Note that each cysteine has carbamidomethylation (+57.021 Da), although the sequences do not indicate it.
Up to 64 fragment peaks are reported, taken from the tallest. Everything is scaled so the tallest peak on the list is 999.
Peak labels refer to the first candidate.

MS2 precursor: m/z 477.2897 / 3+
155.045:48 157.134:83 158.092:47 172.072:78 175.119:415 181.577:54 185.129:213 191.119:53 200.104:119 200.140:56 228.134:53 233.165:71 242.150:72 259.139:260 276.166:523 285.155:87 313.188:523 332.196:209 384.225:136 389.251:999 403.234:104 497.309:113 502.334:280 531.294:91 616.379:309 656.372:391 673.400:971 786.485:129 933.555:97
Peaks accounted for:
175.119,y1 +R
276.166,y2 +T
389.251,y3 +I
502.334,y4 +I
616.379,y5 +N
673.400,y6 +G
786.485,y7 +L
933.555,y8 +F
185.129,b2 +IA
313.188,b3 +Q
497.309,b5 +LA
158.092,y1-NH3
259.139,y2-NH3
656.372,y6-NH3
157.134,a2
172.072,internal-GN
200.104,internal-AQ
200.140,internal-NI-CO
228.134,internal-NI
242.150,internal-QL
285.155,internal-LGN
332.196,internal-LAF
384.225,internal-AQLA
Matches:
#1 IAQLAFLGNIITR (near certain)
Elemental formula: C66H112N18O17
Theoretical neutral mass: 1428.8453 Da
Intensity explained: 94%
Cleavages seen: 10 of 12
Order not shown by the fragments: I1-A2, L4-A5

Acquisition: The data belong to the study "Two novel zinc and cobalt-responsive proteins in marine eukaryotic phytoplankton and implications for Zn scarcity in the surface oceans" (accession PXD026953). Sample conditions: organism: Thalassiosira pseudonana; strain: CCMP1335; material: whole cells; treatment: cobalt added (no zinc); time: log phase; medium: EDTA-buffered trace metal seawater medium. Protease: trypsin. Data acquired on Q Exactive.